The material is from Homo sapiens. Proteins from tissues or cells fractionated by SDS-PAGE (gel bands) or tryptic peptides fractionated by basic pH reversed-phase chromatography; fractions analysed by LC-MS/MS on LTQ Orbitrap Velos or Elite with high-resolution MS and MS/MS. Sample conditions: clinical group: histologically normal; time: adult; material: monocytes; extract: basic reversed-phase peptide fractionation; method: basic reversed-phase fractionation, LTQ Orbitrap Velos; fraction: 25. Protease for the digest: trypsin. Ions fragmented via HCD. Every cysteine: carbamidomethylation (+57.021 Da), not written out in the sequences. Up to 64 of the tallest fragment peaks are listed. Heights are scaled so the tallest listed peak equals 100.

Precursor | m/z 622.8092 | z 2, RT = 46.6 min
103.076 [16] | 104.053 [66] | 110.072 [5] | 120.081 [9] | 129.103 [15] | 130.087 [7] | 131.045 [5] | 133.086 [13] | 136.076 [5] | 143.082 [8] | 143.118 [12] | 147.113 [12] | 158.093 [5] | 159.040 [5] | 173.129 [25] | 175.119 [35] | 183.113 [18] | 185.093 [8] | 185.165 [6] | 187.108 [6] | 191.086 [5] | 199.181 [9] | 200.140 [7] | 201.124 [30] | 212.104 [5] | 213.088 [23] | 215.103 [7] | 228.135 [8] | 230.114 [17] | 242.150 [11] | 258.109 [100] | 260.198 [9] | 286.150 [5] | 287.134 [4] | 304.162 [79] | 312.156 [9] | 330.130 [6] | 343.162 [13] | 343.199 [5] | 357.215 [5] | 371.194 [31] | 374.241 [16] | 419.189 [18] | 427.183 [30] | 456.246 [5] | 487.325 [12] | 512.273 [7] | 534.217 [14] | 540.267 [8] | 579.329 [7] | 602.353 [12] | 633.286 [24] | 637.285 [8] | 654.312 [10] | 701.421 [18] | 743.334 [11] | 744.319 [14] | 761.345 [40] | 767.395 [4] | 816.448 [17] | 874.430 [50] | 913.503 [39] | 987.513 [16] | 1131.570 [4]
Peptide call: (+43.01)-DVLLQVDDER (confident, 99%)
Formula: C51H85N15O21
Bonds covered: 9 of 9
Taxon: Homo sapiens
Fragment annotation: 175.119 y1, 304.162 y2, 419.189 y3, 534.217 y4, 633.286 y5, 761.345 y6, 874.430 y7, 987.513 y8, 159.040 b1, 258.109 b2, 371.194 b3, 158.093 y1-NH3, 286.150 y2-H2O, 287.134 y2-NH3, 743.334 y6-H2O, 744.319 y6-NH3, 131.045 a1, 230.114 a2, 343.199 a3, 187.108 internal VD-CO, 200.140 internal QV-CO, 215.103 internal VD, 228.135 internal QV, 242.150 internal LQ, 330.130 internal VDD, 343.162 internal QVD, 456.246 internal LQVD